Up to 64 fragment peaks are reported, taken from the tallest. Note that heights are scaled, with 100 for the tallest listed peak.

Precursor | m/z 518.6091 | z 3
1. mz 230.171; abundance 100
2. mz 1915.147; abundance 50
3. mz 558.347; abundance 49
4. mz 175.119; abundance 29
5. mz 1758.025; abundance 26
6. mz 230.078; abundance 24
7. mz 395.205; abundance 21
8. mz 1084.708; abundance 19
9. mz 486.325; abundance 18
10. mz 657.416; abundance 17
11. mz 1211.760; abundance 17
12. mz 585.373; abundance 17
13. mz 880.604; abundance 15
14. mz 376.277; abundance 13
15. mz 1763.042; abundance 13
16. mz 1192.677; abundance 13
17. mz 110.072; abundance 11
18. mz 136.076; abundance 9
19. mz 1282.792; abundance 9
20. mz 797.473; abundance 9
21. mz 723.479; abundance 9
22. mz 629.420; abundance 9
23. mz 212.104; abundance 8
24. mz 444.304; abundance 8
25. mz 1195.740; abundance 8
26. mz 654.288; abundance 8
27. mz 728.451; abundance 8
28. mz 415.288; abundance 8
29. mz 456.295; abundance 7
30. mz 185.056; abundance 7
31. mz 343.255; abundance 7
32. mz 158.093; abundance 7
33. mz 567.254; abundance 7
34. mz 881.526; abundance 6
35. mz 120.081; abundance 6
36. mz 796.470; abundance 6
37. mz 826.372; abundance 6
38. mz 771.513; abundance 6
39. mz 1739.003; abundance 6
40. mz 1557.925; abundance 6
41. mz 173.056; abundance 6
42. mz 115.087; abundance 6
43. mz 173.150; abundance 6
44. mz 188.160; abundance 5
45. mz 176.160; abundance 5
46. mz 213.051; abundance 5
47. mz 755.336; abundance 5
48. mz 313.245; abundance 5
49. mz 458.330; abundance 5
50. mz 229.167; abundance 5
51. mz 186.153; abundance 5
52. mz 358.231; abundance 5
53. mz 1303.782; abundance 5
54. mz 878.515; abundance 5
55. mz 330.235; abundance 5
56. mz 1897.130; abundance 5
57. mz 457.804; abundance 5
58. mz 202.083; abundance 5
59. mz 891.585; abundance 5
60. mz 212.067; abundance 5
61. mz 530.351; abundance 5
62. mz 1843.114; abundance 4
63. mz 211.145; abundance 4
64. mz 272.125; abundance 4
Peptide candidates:
* [+229.1629]-LTNVAATSGDGYR	99%
Molecular formula: C63[13C]4H109N18[15N]O23
Monoisotopic mass: 1552.8048 Da
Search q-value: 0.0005
Organism: Homo sapiens
Order not shown by the fragments: G9-D10, G11-Y12
Fragment assignments:
* 136.076 = Y immonium
* 158.093 = y1-NH3
* 175.119 = y1
* 230.078 = int. GDG
* 230.171 = whole tag
* 343.255 = b1
* 395.205 = y3
* 444.304 = b2
* 530.351 = a3
* 558.347 = b3
* 567.254 = y5
* 629.420 = a4
* 654.288 = y6
* 657.416 = b4
* 728.451 = b5
* 755.336 = y7
* 826.372 = y8

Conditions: Sample: Homo sapiens. The sample: strain: iPSC line with NKX2-1 GFP and SFTPC tdTomato reporters; material: iPSC-derived alveolar epithelial type 2 cells; genotype: doxycycline-inducible KRAS G12D in AAVS1; extract: whole proteome; tmt mix: doxycycline vs vehicle. The proteins had been digested by trypsin. Note that the instrument was Q Exactive HF-X. Note that fragments of known charge are reported as if singly charged.